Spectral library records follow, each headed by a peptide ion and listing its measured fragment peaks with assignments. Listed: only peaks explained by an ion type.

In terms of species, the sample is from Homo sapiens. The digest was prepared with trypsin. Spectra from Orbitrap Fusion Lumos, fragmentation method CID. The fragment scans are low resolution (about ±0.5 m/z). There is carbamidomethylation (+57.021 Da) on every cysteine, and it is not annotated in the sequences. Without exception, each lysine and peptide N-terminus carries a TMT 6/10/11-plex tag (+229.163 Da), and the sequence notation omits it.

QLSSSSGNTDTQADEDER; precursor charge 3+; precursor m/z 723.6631
1078.46(251) y9
991.51(157) b8+i
990.60(281) b8
963.43(306) y8
877.53(141) b7+i
876.52(379) b7
863.41(191) y7+i
862.38(303) y7
819.45(218) b6
735.37(424) y6+i
734.38(726) y6
732.44(207) b5
663.34(775) y5
654.72(870) b11^2
638.44(404) y11-H2O^2
604.19(334) b10^2
558.43(141) b3
548.27(236) y4
546.57(999) b9^2
419.18(274) y3
304.22(309) y2
Chance of being right: 99%

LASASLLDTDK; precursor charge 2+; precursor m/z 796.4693
1250.73(27) y10+i
1249.75(463) y10
1217.77(61) b10+i
1216.75(855) b10
1198.79(42) b10-H2O
1178.73(310) y9
1101.74(90) b9
1091.69(176) y8
1020.71(354) y7
1001.59(51) b8+i
1000.66(999) b8
933.69(172) y6
885.71(255) b7
820.56(295) y5
787.55(268) parent-H2O^2
773.58(39) b6+i
772.60(264) b6
754.57(124) b6-H2O
744.55(49) a6
707.49(312) y4
659.46(266) b5
641.50(45) b5-H2O
592.44(859) y3
572.41(203) b4
554.42(45) b4-H2O
544.44(52) a4
501.37(176) b3
491.38(81) y2
483.36(27) b3-H2O
414.37(202) b2
386.33(27) a2
376.33(759) y1
343.28(181) b1
315.30(89) a1
Chance of being right: 99%

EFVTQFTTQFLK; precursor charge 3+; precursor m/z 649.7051
1183.71(69) b8
1082.70(107) b7
865.51(194) y5
786.46(739) b11^2
777.45(482) b11-H2O^2
765.43(55) y4+i
764.45(617) y4
730.00(355) b10^2
721.02(190) b10-H2O^2
592.31(286) b8^2
583.43(858) b8-H2O^2
541.84(471) b7^2
489.43(232) y2
483.77(125) y6^2
433.36(131) y5^2
382.79(97) y4^2
377.49(215) y1+i
376.32(999) y1
360.27(55) b1+i
359.25(185) b1
Chance of being right: 98%

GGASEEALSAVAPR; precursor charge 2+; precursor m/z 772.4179
1369.76(99) b13
1272.76(998) b12
1257.74(346) y13
1201.72(999) b11
1200.74(253) y12
1129.67(593) y11
1102.65(486) b10
1084.65(321) b10-H2O
1042.60(316) y10
1031.57(386) b9
1013.64(176) b9-H2O
944.63(639) b8
913.61(824) y9
895.61(91) y9-H2O
831.49(921) b7
784.56(920) y8
763.48(918) parent-H2O^2
760.44(777) b6
732.49(240) a6
713.58(324) y7
631.41(721) b5
613.39(93) b5-H2O
603.40(227) a5
600.48(404) y6
513.33(215) y5
502.34(293) b4
442.33(92) y4
415.32(292) b3
387.30(207) a3
343.26(181) y3
326.22(148) y3-NH3 or b2-H2O
316.28(85) a2
287.27(112) b1
272.20(155) y2
255.15(228) y2-NH3
Chance of being right: 99%